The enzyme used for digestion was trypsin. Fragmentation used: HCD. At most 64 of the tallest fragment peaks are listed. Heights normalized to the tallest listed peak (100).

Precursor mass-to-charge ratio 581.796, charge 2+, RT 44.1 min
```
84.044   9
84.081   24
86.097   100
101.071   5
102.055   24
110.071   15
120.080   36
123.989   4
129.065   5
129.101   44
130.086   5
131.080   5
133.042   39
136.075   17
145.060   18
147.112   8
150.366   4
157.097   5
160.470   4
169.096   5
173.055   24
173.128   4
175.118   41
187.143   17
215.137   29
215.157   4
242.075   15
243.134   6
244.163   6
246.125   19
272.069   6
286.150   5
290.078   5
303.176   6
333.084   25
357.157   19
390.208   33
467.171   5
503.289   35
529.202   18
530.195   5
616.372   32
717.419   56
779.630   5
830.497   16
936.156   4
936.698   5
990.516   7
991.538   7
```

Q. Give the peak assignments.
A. 84.044 is imm E-18, 86.097 is imm L/I, 101.071 is imm Q, 102.055 is imm E, 133.042 is imm C(cam), 145.060 is a1, 173.055 is b1, 175.118 is y1, 187.143 is internal LT-28, 215.137 is internal LT, 286.150 is y2-17, 303.176 is y2, 333.084 is b2, 390.208 is y3, 503.289 is y4, 529.202 is b4-18, 616.372 is y5, 717.419 is y6, 830.497 is y7

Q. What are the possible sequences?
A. {"[Carbamyl]-EC[Carbamidomethyl]LTLLSQR": "confident, 99%"}

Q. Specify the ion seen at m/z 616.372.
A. m/z 616.372 represents y5, namely the last 5 residues (LLSQR), charge 1+.

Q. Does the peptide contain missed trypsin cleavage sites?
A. No.